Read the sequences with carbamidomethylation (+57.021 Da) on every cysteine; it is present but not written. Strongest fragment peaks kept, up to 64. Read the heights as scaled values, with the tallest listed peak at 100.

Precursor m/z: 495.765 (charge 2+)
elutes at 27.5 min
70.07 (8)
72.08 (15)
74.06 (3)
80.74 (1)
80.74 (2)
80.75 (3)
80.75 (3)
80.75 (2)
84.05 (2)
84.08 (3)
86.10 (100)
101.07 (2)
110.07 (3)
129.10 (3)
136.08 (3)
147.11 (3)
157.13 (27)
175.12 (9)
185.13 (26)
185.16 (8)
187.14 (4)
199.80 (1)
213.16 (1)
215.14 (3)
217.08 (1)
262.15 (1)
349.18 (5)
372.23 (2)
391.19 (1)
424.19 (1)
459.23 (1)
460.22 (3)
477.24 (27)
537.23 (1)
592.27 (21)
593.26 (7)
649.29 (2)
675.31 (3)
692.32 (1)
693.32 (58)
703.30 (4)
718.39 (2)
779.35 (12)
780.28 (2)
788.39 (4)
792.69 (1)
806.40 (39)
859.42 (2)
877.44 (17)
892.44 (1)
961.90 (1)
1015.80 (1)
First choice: LALTDQSSR [0.99]
PTMs: none
Molecular formula: C40H71N13O16
Calculated mass: 989.5142 Da
Matched intensity: 78%
Bonds covered: 8 of 8
Stretches of unproven order: none
Identified fragments:
y1 +R	175.12
y2 +S	262.15
y3 +S	349.18
y4 +Q	477.24
y5 +D	592.27
y6 +T	693.32
y7 +L	806.40
y8 +A	877.44
b2 +LA	185.13
y4-H2O	459.23
y4-NH3	460.22
y6-H2O	675.31
y7-H2O	788.39
y8-H2O	859.42
a2	157.13
LT-CO internal	187.14
LT internal	215.14
TD internal	217.08
immonium T	74.06
immonium Q-NH3	84.05
immonium L/I	86.10
immonium Q	101.07

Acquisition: Sample origin: Schistosoma mansoni. Recorded for this sample: material: esophageal fragment; time: adult, 45 days after mouse infection. Protein cleavage by trypsin.